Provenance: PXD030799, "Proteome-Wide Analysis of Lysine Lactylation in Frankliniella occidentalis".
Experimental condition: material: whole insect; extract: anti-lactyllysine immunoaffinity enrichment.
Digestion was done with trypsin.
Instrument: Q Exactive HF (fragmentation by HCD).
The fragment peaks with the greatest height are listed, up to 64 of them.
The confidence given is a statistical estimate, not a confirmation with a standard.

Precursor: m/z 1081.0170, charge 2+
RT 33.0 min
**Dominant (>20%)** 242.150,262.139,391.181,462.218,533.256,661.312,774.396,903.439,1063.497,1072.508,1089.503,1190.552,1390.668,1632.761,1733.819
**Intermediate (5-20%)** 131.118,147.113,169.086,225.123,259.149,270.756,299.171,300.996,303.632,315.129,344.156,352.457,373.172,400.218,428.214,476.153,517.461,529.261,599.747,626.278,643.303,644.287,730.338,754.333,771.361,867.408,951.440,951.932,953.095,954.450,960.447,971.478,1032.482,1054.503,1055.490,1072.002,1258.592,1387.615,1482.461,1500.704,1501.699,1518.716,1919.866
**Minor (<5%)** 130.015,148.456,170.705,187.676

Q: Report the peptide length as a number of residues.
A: Its length is 19 residues.

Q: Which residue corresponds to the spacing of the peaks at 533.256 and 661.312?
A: A gap of 128.056 fits glutamine (Q), residue mass 128.059.

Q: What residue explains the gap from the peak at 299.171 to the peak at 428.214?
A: The residue matching the gap of 129.043 is glutamate (E), residue mass 129.043.

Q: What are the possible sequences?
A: LQGETNQK(lac)TGEELQAAEDK (prob. 90%)

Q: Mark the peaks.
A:
mz,ion
147.11,y1
225.12,b2-NH3
242.15,b2
262.14,y2
299.17,b3
315.13,internal-QGE
344.16,internal-TNQ
373.17,y3-H2O
391.18,y3
400.22,a4
428.21,b4
462.22,y4
529.26,b5
533.26,y5
626.28,b6-NH3
643.30,b6
644.29,y6-NH3
661.31,y6
754.33,b7-NH3
771.36,b7
774.40,y7
867.41,y15^2+
903.44,y8
951.44,y17-H2O^2+
951.93,y17-NH3^2+
954.45,b8-NH3
960.45,y17^2+
971.48,b8
1032.48,y9
1055.49,b9-NH3
1072.00,precursor-H2O^2+
1072.51,precursor-H2O^2+ iso1
1089.50,y10
1190.55,y11
1258.59,b11
1390.67,y12
1500.70,b13
1501.70,y13-NH3
1518.72,y13
1632.76,y14
1733.82,y15
1919.87,y17

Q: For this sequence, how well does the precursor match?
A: The theoretical value, m/z 1081.0164, yields a relative error of +0.6 ppm.

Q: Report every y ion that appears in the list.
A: y1, y2, y3, y4, y5, y6, y7, y8, y9, y10, y11, y12, y13, y14, y15 and y17.

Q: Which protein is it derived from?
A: Myosin heavy chain, muscle isoform X5 (LOC113201709, A0A9C6XQK9, Frankliniella occidentalis), residues 1004 to 1022 (not unique: other genes encoding it, 1).

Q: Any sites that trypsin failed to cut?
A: No missed cleavages.